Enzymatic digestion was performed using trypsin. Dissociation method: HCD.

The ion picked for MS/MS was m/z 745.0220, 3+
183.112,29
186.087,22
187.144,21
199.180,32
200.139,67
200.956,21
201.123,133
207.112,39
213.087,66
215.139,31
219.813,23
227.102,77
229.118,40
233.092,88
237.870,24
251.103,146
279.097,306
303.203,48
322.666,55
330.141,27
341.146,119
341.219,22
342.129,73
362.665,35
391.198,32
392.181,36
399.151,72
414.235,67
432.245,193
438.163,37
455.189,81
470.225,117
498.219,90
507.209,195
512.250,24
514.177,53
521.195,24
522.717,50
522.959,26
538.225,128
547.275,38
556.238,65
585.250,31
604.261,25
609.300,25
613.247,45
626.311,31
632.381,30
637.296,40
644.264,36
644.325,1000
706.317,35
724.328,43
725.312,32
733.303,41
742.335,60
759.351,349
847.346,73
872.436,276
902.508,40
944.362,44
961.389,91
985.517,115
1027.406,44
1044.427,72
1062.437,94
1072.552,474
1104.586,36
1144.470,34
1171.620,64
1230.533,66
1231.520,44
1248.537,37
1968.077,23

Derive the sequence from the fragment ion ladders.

Since the precursor at m/z 745.0220 has charge 3+, its neutral mass is 2232.044 Da.

y ladder, starting at 19.018 for water plus a proton, read from the C-terminus:
y ion 303.203: +284.185 = possibly K + R (order not shown)
y ion 432.245: +129.042 = E
y ion 547.275: +115.030 = D
y ion 644.325: +97.050 = P
y ion 759.351: +115.026 = D
y ion 872.436: +113.085 = L/I
y ion 985.517: +113.081 = L/I
y ion 1072.552: +87.035 = S
y ion 1171.620: +99.068 = V
Taking the last y ion from MH+ leaves 1061.43 = a stretch that the mass alone does not identify

Starting from a proton (1.007), the b series reads from the N-terminus:
b2 279.097: +278.090 = possibly D + Y, or F + M, or M + M(+15.99) (order not shown)
b3 392.181: +113.084 = L/I
b4 507.209: +115.028 = D
b5 604.261: +97.052 = P
b6 733.303: +129.042 = E
b7 847.346: +114.043 = N
b8 961.389: +114.043 = N
b9 1062.437: +101.048 = T
b11 1248.537: +186.100 = possibly S + V (order not shown)

The steps fix [gap 278.090]LDPENNTVSLLDPDE[gap 284.185], where a mass stands for residues that they leave open. Each L may be isoleucine.

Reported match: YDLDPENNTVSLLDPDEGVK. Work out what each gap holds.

278.090: YD, 278.090 by calculation
284.185: GVK, 284.185 by calculation
The peptide's calculated mass is 2232.043 Da.

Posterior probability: 0.99
Assignments: y(3) = 303.203; y(4) = 432.245; y(5) = 547.275; y(6) = 644.325; y(6)^2 = 322.666; y(7) = 759.351; y(8) = 872.436; y(9) = 985.517; y(10) = 1072.552; y(11) = 1171.620; b(2) = 279.097; b(3) = 392.181; b(4) = 507.209; b(5) = 604.261; b(6) = 733.303; b(7) = 847.346; b(8) = 961.389; b(9) = 1062.437; b(11) = 1248.537; y(4)-H2O = 414.235; y(6)-H2O = 626.311; b(8)-NH3 = 944.362; b(9)-H2O = 1044.427; b(10)-NH3 = 1144.470; b(11)-H2O = 1230.533; b(11)-NH3 = 1231.520; a(2) = 251.103; internal TV-H2O = 183.112; internal TV = 201.123; internal DP = 213.087; internal PE = 227.102; internal DL = 229.118; internal NNT = 330.141; internal PEN = 341.146; internal DPE = 342.129; internal PDEG = 399.151; internal PENN = 455.189; internal PDEGV = 498.219; internal PENNT = 556.238